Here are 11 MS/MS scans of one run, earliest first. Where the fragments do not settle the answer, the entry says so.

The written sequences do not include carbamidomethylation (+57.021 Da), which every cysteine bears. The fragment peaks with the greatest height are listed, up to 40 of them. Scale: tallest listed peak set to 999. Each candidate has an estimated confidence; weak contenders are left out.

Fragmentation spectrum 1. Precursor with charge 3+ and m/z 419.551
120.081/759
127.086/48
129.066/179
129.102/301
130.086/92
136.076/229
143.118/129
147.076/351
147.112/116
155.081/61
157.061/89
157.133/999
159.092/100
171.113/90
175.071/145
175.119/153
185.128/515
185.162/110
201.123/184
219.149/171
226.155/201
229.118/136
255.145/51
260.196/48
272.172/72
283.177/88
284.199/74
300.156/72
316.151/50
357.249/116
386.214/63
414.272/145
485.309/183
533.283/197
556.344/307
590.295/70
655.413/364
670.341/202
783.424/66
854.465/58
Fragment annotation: {"imm. F": 120.081, "a2+": 147.076, "b2-H2O+": 157.061, "b2+": 175.071, "y1+": 175.119, "y2-NH3+": 255.145, "y2+": 272.172, "internal-DLA": 300.156, "internal-SDL": 316.151, "y3+": 386.214, "y4+": 533.283, "y5+": 670.341, "y6+": 783.424, "y7+": 854.465}
Proposed peptide: SSDLALHFNPR
P(correct): 0.99
PTMs: none; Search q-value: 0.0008

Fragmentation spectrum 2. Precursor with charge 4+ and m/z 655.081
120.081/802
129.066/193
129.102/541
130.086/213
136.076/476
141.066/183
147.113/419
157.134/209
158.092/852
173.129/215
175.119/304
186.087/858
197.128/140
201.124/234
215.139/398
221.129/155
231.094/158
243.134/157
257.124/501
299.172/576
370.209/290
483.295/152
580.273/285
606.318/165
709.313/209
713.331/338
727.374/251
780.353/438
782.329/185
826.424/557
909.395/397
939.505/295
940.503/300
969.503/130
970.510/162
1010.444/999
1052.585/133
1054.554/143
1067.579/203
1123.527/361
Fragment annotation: {"imm. F": 120.081, "y1-H2O+": 129.102, "y1-NH3+": 130.086, "imm. Y": 136.076, "y1+": 147.113, "a2+": 157.134, "y2-NH3+": 201.124, "y7+++": 243.134, "b5+": 606.318, "y7+": 727.374}
Proposed peptide: AIHHFVGTSTFTEYTVVHETAAAK
P(correct): 0.60

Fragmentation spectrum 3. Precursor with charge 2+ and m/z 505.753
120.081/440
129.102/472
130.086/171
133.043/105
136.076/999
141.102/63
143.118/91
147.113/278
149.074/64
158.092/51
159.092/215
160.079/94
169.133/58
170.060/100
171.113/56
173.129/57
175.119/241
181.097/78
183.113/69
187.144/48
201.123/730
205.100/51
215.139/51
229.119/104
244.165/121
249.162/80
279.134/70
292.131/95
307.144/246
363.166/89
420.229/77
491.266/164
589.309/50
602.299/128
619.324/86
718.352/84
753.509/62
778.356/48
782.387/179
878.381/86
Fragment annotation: {"y1-H2O+": 129.102, "y1-NH3+": 130.086, "imm. C(cam)": 133.043, "imm. Y": 136.076, "y1+": 147.113, "a2+": 201.123, "b2+": 229.119, "internal-YQ": 292.131, "y2+": 307.144, "internal-YQA": 363.166, "y3+": 420.229, "y4+": 491.266, "y5-NH3+": 602.299, "y5+": 619.324, "y6+": 782.387}
Proposed peptide: DLYQALCK
P(correct): 0.99
PTMs: only the fixed ones; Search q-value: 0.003

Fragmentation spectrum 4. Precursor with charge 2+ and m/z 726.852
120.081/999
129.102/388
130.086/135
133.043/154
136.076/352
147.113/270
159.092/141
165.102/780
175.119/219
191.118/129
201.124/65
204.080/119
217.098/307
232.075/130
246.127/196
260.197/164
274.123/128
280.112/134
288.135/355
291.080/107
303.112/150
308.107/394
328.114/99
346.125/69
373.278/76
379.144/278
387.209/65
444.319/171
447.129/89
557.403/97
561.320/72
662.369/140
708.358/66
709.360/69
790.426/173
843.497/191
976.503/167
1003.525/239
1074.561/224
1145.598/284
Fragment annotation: {"imm. F": 120.081, "y1-H2O+": 129.102, "y1-NH3+": 130.086, "imm. C(cam)": 133.043, "y1+": 147.113, "internal-CA-CO": 204.080, "internal-CA": 232.075, "y2+": 260.197, "a2+": 280.112, "internal-CAA": 303.112, "b2+": 308.107, "y3+": 373.278, "b3+": 379.144, "y4+": 444.319, "internal-CGND": 447.129, "y5+": 557.403, "y8+": 843.497, "y9+": 1003.525, "y10+": 1074.561, "y11+": 1145.598}
Proposed peptide: FCAACGNDIALLK
P(correct): 0.99
PTMs: only the fixed ones; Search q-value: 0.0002

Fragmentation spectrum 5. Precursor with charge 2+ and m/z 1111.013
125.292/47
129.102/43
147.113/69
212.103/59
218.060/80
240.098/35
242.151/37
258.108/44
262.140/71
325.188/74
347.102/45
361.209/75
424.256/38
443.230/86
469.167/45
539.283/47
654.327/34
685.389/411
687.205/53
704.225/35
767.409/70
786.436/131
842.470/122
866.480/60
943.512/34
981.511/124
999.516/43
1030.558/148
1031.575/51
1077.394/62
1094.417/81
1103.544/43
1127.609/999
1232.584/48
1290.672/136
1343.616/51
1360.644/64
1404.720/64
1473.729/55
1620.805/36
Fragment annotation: {"y1-H2O+": 129.102, "y1+": 147.113, "internal-PN": 212.103, "b2+": 218.060, "internal-EQ-H2O": 240.098, "internal-EQ": 258.108, "y2+": 262.140, "internal-PNI": 325.188, "b3+": 347.102, "y3+": 361.209, "internal-PNIV": 424.256, "internal-PPFT": 443.230, "internal-PNIVD": 539.283, "internal-PPFTPN": 654.327, "y6+": 685.389, "b6-NH3+": 687.205, "b6+": 704.225, "y7+": 786.436, "y9+": 1030.558, "b9-NH3+": 1077.394, "b9+": 1094.417, "y10+": 1127.609, "y11+": 1290.672, "y12+": 1404.720}
Proposed peptide: GCEQNDLNYPPFTPNIVDK
P(correct): 0.99
PTMs: only the fixed ones; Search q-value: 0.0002

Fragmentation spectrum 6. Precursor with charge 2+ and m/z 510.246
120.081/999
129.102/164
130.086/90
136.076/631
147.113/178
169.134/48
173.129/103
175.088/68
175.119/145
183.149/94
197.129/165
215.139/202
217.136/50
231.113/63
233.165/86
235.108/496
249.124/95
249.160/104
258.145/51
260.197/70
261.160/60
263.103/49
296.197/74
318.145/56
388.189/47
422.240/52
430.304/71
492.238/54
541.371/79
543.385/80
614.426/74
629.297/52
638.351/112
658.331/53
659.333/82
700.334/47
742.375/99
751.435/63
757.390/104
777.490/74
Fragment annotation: {"imm. F": 120.081, "y1-H2O+": 129.102, "y1-NH3+": 130.086, "y1+": 147.113, "a2+": 235.108, "y2-NH3+": 258.145, "b2+": 263.103, "y3+": 422.240, "y6+": 757.390}
Proposed peptide: DFSTFFQK
P(correct): 0.90
PTMs: none; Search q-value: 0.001

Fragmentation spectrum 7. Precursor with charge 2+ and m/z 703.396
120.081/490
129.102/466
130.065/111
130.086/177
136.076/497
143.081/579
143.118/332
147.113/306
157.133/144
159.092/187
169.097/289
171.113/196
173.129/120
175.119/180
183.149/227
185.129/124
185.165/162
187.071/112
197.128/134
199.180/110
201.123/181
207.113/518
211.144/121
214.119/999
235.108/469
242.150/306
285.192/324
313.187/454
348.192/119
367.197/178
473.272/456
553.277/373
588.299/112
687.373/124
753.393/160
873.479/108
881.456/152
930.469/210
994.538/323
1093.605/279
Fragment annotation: {"y1-H2O+": 129.102, "y1-NH3+": 130.086, "imm. Y": 136.076, "b2+": 143.081, "internal-AV-CO": 143.118, "y1+": 147.113, "imm. W": 159.092, "internal-AV": 171.113, "internal-TV-CO": 173.129, "internal-TV": 201.123, "b3+": 214.119, "internal-LQ": 242.150, "a4+": 285.192, "b4+": 313.187, "y3+": 367.197, "y4+": 553.277, "y6+": 753.393, "y7+": 881.456, "y8+": 994.538, "y9+": 1093.605}
Proposed peptide: AAAVVLQTVWGYK
P(correct): 0.99
PTMs: none; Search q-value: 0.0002

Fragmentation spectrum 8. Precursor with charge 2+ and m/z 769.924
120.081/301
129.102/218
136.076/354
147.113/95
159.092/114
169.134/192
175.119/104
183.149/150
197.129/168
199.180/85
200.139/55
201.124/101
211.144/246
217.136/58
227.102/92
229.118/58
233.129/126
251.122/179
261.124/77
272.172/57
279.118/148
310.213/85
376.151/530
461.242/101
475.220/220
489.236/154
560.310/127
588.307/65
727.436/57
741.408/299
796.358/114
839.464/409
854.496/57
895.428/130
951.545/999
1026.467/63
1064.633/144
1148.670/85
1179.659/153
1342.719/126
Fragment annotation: {"imm. Y": 136.076, "a2+": 169.134, "y1+": 175.119, "internal-LP-CO": 183.149, "b2+": 197.129, "internal-DL-CO": 201.124, "internal-LP": 211.144, "internal-DL": 229.118, "internal-PY-CO": 233.129, "internal-PY": 261.124, "y2+": 272.172, "internal-PYD": 376.151, "b4+": 475.220, "internal-PYDL": 489.236, "a5+": 560.310, "b5+": 588.307, "y7+": 741.408, "y8+": 854.496, "y9+": 951.545, "y10+": 1064.633, "y11+": 1179.659, "y12+": 1342.719}
Proposed peptide: VPYDLPLPAGLMPR
P(correct): 0.99
PTMs: none; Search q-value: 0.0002

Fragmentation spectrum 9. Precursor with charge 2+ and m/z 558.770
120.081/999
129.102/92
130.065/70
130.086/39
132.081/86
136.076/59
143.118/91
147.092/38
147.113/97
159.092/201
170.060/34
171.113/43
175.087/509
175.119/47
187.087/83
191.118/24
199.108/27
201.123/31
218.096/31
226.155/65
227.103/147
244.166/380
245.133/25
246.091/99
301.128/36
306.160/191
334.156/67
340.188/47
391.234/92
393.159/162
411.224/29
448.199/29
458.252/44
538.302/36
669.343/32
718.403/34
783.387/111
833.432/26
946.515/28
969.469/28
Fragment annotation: {"imm. F": 120.081, "y1-H2O+": 129.102, "y1-NH3+": 130.086, "y1+": 147.113, "imm. W": 159.092, "internal-NM-CO": 218.096, "y2-H2O+": 226.155, "y2+": 244.166, "internal-NM": 246.091, "internal-WN": 301.128, "a2+": 306.160, "b2+": 334.156, "y3+": 391.234, "internal-NMF": 393.159, "b3+": 448.199, "y4+": 538.302, "y5+": 669.343, "y6+": 783.387, "y7+": 969.469}
Proposed peptide: FWNMFFPK
P(correct): 0.99
PTMs: none; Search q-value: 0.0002

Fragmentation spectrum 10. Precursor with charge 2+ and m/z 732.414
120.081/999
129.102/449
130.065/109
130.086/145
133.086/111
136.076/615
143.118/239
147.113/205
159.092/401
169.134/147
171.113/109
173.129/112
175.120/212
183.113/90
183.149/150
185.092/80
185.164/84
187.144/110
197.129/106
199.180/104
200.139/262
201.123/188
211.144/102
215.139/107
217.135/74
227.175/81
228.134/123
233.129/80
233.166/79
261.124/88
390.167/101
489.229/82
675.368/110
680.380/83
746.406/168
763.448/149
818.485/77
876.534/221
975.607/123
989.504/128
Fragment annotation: {"imm. F": 120.081, "y1+": 175.120, "b2-H2O+": 185.092, "b5+": 489.229, "y7+": 763.448, "y8+": 876.534, "y9+": 975.607}
Proposed peptide: TTTNAVLSFVAALR
P(correct): 0.90
PTMs: none; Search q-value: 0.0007

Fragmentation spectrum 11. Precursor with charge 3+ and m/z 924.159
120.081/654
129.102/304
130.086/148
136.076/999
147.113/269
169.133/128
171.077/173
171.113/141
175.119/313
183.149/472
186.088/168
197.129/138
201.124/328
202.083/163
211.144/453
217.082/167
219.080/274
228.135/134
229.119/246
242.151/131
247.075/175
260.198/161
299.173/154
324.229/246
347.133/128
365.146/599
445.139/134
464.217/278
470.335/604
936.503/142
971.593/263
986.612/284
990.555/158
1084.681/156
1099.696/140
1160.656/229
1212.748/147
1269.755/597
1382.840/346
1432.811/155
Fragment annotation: {"imm. F": 120.081, "y1-H2O+": 129.102, "y1-NH3+": 130.086, "y1+": 147.113, "b2+": 201.124, "y9+": 990.555, "y11+": 1160.656}
Proposed peptide: LSDHTVLFQGAGEAALGIANLIVMAMK
P(correct): 0.60

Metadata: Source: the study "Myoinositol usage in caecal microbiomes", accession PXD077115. The sample material stems from Gallus gallus. Recorded for this sample: material: enrichment culture cell pellet from caecal digesta; treatment: 13C-labelled myo-inositol, 1 mM; dose: 1 mM; time: 8 hour incubation; medium: anaerobic minimal medium, 39 °C. The proteins were cleaved with trypsin. Spectra from Q Exactive HF, fragmentation method HCD.